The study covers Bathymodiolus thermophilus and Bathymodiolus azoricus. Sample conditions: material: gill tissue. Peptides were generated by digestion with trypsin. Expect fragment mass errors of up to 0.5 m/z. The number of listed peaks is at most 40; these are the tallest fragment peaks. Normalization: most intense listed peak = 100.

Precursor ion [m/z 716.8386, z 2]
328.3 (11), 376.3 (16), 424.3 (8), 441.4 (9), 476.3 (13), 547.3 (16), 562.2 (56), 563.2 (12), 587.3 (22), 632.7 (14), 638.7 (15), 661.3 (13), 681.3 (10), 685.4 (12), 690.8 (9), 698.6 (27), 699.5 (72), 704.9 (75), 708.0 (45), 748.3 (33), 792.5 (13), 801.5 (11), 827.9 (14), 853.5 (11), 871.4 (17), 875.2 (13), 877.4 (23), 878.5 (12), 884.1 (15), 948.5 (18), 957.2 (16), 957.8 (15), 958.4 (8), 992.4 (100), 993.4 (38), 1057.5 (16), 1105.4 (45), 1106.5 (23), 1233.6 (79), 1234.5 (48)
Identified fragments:
mz,ion
376.3,y3 +NDK
562.2,y4 +W
661.3,y5 +V
748.3,y6 +S
877.4,y7 +E
992.4,y8 +D
1105.4,y9 +I
1233.6,y11 +GA
681.3,y12++ +Q
685.4,b7
871.4,b9 +SV
1057.5,b10 +W
424.3,b5-NH3
708.0,parent-H2O++
563.2,y4 13C
878.5,y7 13C
993.4,y8 13C
1106.5,y9 13C
1234.5,y11 13C
Suggested sequence: AQGAIDESVWNDK (prob. 0.99)
PTMs: none; Error: -0.3 ppm; Observed mass: 1431.663 Da; Residues whose order the peaks leave open: G3-A4, N11-K13